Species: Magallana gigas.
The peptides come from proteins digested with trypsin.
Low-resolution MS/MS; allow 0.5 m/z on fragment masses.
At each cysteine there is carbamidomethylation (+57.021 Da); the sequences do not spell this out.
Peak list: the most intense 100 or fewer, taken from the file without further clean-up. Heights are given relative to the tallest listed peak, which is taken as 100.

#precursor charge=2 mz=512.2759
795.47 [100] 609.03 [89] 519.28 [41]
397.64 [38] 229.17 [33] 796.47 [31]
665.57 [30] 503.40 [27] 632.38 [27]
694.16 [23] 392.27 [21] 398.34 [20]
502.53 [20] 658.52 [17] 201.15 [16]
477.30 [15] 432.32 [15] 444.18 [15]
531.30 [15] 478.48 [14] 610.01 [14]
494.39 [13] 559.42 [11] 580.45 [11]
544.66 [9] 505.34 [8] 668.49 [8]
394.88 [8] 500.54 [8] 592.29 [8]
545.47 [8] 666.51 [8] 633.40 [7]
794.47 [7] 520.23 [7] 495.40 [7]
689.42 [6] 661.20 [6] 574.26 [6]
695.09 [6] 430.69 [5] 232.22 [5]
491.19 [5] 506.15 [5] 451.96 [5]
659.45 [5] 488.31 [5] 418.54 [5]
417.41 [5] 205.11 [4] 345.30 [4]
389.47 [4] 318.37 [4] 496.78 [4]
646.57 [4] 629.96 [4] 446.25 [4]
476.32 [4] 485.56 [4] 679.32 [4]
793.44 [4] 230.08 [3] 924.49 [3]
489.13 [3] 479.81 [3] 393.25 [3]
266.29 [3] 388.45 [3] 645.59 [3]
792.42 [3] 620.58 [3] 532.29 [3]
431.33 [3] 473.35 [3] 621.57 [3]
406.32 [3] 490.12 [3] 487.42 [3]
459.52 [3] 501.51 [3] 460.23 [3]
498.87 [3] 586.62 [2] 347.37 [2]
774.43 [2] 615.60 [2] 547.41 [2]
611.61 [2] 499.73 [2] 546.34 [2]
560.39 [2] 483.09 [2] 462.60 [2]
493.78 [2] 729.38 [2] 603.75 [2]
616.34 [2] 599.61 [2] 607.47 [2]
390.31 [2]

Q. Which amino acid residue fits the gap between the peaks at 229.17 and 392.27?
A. The gap is 163.10, which matches tyrosine (Y), residue mass 163.06.

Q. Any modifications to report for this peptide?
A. No.

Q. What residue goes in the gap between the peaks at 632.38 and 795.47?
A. Here the gap is 163.09, a match for tyrosine (Y) with its residue mass of 163.06.

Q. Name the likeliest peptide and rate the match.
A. {"VEYLSSLGR": "very high, 99%"}

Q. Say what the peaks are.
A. y2 232.22; y3 345.30; y4 432.32; y5 519.28; y6 632.38; y7 795.47; y7^2 398.34; y8 924.49; b2 229.17; b3 392.27; b4 505.34; b5 592.29; b6 679.32; b7 792.42; b7-H2O 774.43; a2 201.15; a4 477.30; precursor-H2O^2 503.40; b3 iso1 393.25; y5 iso1 520.23; y6 iso1 633.40; y7 iso1 796.47

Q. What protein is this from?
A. Flotillin-2 (CGI_10024320, K1QGA2), residues 189 to 197 (shared; other genes: 3).

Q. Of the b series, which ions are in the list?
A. b2, b3, b4, b5, b6 and b7.

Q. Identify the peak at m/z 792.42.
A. m/z 792.42 represents b7, namely the first 7 residues (VEYLSSL), charge 1+.

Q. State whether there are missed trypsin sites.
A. No.